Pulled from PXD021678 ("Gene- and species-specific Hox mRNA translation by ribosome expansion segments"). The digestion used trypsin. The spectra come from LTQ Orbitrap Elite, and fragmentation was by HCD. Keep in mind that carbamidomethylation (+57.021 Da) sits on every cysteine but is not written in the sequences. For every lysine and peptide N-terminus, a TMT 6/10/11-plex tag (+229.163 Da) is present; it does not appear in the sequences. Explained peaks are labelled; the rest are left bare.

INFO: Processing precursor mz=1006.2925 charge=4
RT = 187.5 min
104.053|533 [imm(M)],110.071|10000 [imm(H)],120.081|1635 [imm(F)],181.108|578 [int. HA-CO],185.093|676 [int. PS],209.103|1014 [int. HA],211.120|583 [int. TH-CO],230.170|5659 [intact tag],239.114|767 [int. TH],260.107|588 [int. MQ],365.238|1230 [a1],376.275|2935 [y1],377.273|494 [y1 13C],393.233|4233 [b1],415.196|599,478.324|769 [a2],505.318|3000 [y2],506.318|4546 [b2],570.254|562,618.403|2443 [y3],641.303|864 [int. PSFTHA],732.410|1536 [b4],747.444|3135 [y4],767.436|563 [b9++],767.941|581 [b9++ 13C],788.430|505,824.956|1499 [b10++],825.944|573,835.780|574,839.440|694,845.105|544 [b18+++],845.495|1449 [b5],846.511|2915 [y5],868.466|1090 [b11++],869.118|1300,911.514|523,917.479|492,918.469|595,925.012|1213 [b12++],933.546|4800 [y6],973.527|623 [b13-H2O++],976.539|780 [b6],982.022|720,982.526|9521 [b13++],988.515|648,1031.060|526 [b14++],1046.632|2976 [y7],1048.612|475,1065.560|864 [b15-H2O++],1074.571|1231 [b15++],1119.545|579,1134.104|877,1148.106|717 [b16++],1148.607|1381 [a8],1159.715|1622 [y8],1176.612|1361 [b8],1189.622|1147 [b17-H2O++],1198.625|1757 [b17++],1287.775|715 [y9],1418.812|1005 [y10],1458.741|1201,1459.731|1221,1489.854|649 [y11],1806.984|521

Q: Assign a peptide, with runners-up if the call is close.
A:
1. YLPELMAEKDSLDPSFTHAMQLLSVEIEK - 99%

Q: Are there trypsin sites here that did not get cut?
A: 1: after K9.

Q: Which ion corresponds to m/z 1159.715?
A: Peak at m/z 1159.715, assigned y8: the last 8 residues (LLSVEIEK), charge 1+.

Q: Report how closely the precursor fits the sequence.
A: The theoretical m/z is 1006.2923, which gives an error of +0.2 ppm.

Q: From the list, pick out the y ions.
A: y1, y2, y3, y4, y5, y6, y7, y8, y9, y10 and y11.